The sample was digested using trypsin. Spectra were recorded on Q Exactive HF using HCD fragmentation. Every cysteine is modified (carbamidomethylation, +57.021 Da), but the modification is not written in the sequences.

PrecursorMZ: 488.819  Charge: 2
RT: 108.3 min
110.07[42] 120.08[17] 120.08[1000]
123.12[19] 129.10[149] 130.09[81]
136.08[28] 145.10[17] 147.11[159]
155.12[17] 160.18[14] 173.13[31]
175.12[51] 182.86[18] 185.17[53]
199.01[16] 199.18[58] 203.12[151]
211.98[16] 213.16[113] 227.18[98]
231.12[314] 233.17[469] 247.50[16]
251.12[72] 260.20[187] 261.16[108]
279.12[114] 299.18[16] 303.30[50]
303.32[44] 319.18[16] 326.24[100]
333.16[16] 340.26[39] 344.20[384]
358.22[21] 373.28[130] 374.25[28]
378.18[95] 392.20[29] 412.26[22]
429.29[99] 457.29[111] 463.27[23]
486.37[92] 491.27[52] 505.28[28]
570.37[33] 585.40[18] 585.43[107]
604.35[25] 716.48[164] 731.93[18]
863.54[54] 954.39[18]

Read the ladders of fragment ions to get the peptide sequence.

For the precursor at m/z 488.819 in charge state 2+, the neutral mass is 975.623 Da.

y series, reading in from the C-terminus, initial value water plus a proton (19.018):
y1 147.11: +128.09 = K
y2 260.20: +113.09 = L/I
y3 373.28: +113.08 = L/I
y4 486.37: +113.09 = L/I
y5 585.43: +99.06 = V
y6 716.48: +131.05 = M
y7 863.54: +147.06 = F
From the last y ion to the intact peptide (MH+): 113.09 = L/I

Starting from a proton (1.007), the b series reads from the N-terminus:
b2 261.16: +260.15 = a mass that would fit F + L/I
b3 392.20: +131.04 = M
b4 491.27: +99.07 = V
b5 604.35: +113.08 = L/I
How far from the last b ion to MH+ minus water? 354.27 = an unread stretch

Result: LFMVLLLK, 975.619 Da (calculated). Caveat: nothing in these steps tells L from I.

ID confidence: 0.99
Peak assignments:
mz,ion
120.08,imm(F)
129.10,y1-H2O+
130.09,y1-NH3+
147.11,y1+
185.17,internal VL-CO
199.18,internal LL-CO
203.12,internal MV-CO
213.16,internal VL
227.18,internal LL
231.12,internal MV
233.17,a2+
251.12,internal FM-CO
260.20,y2+
261.16,b2+
279.12,internal FM
326.24,internal VLL
340.26,internal LLL
344.20,internal MVL
373.28,y3+
378.18,internal FMV
392.20,b3+
457.29,internal MVLL
463.27,a4+
486.37,y4+
491.27,b4+
585.43,y5+
604.35,b5+
716.48,y6+
863.54,y7+